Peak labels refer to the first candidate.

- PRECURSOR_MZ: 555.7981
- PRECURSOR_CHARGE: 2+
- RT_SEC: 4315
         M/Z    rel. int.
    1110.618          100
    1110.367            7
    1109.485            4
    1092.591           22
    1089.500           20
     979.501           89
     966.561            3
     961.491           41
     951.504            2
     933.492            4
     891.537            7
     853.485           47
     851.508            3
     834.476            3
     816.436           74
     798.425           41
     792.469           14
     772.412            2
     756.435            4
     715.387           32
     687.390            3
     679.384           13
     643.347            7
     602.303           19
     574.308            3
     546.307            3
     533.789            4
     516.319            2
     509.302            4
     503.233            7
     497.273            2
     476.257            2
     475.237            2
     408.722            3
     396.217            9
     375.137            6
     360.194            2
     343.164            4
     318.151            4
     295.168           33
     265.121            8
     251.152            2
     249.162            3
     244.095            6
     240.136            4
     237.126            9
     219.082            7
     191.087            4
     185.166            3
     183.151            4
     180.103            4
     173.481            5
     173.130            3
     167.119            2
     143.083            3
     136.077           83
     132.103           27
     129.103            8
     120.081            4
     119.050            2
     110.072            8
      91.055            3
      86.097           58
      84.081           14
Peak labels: 979.501 [b8]; 136.077 [Imm-Y]; 816.436 [b7]; 86.097 [Imm-L/I]; 961.491 [b8-H2O]; 798.425 [b7-H2O]; 295.168 [y2]; 715.387 [b6]; 132.103 [y1]; 602.303 [b5]; 84.081 [Imm-K-NH3]; 237.126 [internal-TY-CO]; 396.217 [y3]; 265.121 [internal-TY]; 503.233 [b4]; 244.095 [internal-NE]; 375.137 [internal-MNE]; 509.302 [y4]; 343.164 [internal-NEV]; 574.308 [a5]; 408.722 [b7^2]; 687.390 [a6]; 951.504 [a8]; 475.237 [a4]
Assignment: KMNEVLTYI (almost certain)
Mods: none
Molecular formula: C50H83N11O15S
Monoisotopic mass: 1109.5791 Da
Matched intensity: 62%
Bond coverage: 5 of 8
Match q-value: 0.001
Protein: ATP-binding cassette sub-family C member 5 (ABCC5, O15440)
Protein positions: 357-365
Species: Homo sapiens
Precursor neutral mass: 1109.582 Da

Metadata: Sample from Homo sapiens. Recorded for this sample: run type: fraction series; strain: SK-N-MC expressing HLA-A*02:01; material: cells; health: Ewing sarcoma; treatment: untreated; extract: HLA class I peptides (bb7.2 immunoprecipitation); fraction: 6. These peptides were analyzed without prior protease digestion. Instrument: Orbitrap Fusion.